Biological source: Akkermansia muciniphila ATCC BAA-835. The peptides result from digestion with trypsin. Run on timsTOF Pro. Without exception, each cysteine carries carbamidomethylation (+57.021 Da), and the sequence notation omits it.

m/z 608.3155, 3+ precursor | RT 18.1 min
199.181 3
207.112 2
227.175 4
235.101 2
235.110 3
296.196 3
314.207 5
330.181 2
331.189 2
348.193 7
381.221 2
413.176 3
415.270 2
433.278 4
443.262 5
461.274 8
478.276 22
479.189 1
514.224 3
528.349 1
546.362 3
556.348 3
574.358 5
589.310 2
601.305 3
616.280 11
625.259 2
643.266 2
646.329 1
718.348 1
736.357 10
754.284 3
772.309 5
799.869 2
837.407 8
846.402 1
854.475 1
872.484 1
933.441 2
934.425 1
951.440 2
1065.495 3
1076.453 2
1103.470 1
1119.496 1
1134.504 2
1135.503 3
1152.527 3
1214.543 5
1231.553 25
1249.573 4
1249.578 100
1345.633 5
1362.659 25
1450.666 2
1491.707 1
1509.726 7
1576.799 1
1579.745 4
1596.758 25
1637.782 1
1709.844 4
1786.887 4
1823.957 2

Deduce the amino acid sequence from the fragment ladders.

Precursor neutral mass is 1821.925 Da (m/z 608.3155, charge state 3+).

Series: y; read from: C-terminus; start: water plus a proton (19.018):
y ion 381.221: +362.203 = a stretch of undetermined residues
y ion 478.276: +97.055 = P
y ion 736.357: +258.081 = a gap consistent with E + E
y ion 837.407: +101.050 = T
y ion 1065.495: +228.088 = a gap that may be M + P, or N + N (this step gives no order)
y ion 1152.527: +87.032 = S
y ion 1249.578: +97.051 = P
y ion 1362.659: +113.081 = L/I
y ion 1509.726: +147.067 = F
y ion 1596.758: +87.032 = S
y ion 1709.844: +113.086 = L/I
Beyond the last y ion, up to the whole peptide (MH+): 113.09 = L/I

Series: b; read from: N-terminus; start: a proton (1.007):
b2 227.175: +226.168 = a gap consistent with L/I + L/I
b3 314.207: +87.032 = S
b4 461.274: +147.067 = F
b5 574.358: +113.084 = L/I
b ion 872.484: +298.126 = a stretch of undetermined residues

The complement of y 1065.495 lies 114.04 from b 872.484: N
The complement of y 837.407 lies 114.05 from b 872.484: N

Partial sequence: LLSFLPSNNT<258.081>P<362.203>. Mass does not tell L from I, so L stands for either.

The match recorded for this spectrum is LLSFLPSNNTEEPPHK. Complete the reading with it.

The gap of 258.081 is EE, calculated 258.085.
The gap of 362.203 is PHK, calculated 362.207.
Total: 1821.926 Da calculated, 1821.925 Da from the precursor.

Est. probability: 99%
Assignments: 381.221 is y3+ | 478.276 is y4+ | 736.357 is y6+ | 837.407 is y7+ | 1065.495 is y9+ | 1152.527 is y10+ | 1249.578 is y11+ | 1362.659 is y12+ | 1509.726 is y13+ | 1596.758 is y14+ | 1709.844 is y15+ | 227.175 is b2+ | 314.207 is b3+ | 461.274 is b4+ | 574.358 is b5+ | 872.484 is b8+ | 589.310 is y5-H2O+ | 718.348 is y6-H2O+ | 933.441 is y8-H2O+ | 934.425 is y8-NH3+ | 1134.504 is y10-H2O+ | 1135.503 is y10-NH3+ | 616.280 is y11-H2O++ | 1345.633 is y12-NH3+ | 1491.707 is y13-H2O+ | 1579.745 is y14-NH3+ | 296.196 is b3-H2O+ | 443.262 is b4-H2O+ | 556.348 is b5-H2O+ | 854.475 is b8-H2O+ | 199.181 is a2+ | 433.278 is a4+ | 546.362 is a5+ | 330.181 is internal LSF-H2O | 348.193 is internal LSF | 413.176 is internal PSNN | 514.224 is internal PSNNT | 643.266 is internal PSNNTE